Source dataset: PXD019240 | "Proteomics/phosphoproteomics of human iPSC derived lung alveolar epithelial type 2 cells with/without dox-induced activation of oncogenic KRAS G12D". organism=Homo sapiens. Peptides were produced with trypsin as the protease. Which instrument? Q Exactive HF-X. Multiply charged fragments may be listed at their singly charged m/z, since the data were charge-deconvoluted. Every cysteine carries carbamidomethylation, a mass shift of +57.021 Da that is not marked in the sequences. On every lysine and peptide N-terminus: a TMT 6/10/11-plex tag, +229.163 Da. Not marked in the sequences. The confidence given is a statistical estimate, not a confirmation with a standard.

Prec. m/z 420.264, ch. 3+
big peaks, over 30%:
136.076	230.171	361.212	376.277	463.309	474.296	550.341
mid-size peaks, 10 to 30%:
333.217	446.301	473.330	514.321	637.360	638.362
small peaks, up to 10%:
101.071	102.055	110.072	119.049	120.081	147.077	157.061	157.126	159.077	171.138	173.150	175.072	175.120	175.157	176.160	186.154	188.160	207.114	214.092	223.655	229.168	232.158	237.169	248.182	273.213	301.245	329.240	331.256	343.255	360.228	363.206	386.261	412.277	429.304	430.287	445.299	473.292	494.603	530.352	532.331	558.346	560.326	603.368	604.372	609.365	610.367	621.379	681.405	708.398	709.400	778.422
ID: VTQLDPK 90%
Bonds covered: 5 of 6 | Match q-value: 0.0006 | Precursor neutral mass: 1257.770 Da | Residues whose order the peaks leave open: L4-D5
Peak identities: 101.071: Imm-Q, 230.171: intact tag, 237.169: y2^2, 301.245: a1, 329.240: b1, 376.277: y1, 412.277: b2-H2O, 430.287: b2, 473.330: y2, 530.352: a3, 558.346: b3